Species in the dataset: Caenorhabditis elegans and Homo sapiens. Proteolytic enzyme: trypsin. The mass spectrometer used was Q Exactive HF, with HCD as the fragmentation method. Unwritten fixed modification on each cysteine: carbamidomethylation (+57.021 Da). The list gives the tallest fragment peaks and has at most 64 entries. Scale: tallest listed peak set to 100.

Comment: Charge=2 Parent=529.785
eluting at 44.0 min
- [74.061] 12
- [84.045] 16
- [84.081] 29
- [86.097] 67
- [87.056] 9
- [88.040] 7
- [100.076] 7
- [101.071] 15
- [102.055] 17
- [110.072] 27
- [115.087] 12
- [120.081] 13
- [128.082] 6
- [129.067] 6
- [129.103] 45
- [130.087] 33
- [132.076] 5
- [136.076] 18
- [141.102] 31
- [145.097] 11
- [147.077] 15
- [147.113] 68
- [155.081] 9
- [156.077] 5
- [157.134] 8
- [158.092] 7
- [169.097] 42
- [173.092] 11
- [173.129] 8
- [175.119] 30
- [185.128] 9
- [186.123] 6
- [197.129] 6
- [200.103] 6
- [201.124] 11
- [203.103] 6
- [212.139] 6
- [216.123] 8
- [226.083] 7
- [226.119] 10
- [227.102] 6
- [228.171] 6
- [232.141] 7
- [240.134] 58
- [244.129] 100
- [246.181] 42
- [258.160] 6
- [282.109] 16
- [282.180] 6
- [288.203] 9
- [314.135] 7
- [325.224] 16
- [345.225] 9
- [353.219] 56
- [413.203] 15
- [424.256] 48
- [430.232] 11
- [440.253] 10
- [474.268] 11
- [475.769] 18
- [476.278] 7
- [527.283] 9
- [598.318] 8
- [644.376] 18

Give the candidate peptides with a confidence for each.
ATNQGLEIGR
Confidence: 99%

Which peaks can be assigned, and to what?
{"immonium T": 74.061, "immonium E-H2O": 84.045, "immonium L/I": 86.097, "immonium N": 87.056, "immonium Q": 101.071, "immonium E": 102.055, "a(2)": 145.097, "b(2)-H2O": 155.081, "y(1)-NH3": 158.092, "b(2)": 173.092, "y(1)": 175.119, "y(2)": 232.141, "y(3)": 345.225, "y(4)": 474.268, "y(6)": 644.376}

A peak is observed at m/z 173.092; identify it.
The peak at m/z 173.092 comes from b(2), that is, the first 2 residues (AT), charge 1+.

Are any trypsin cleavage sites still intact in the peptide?
The peptide contains none.

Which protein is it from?
Restriction endonuclease (CELE_F58F9.3, Q20990, Caenorhabditis elegans), residues 111 to 120.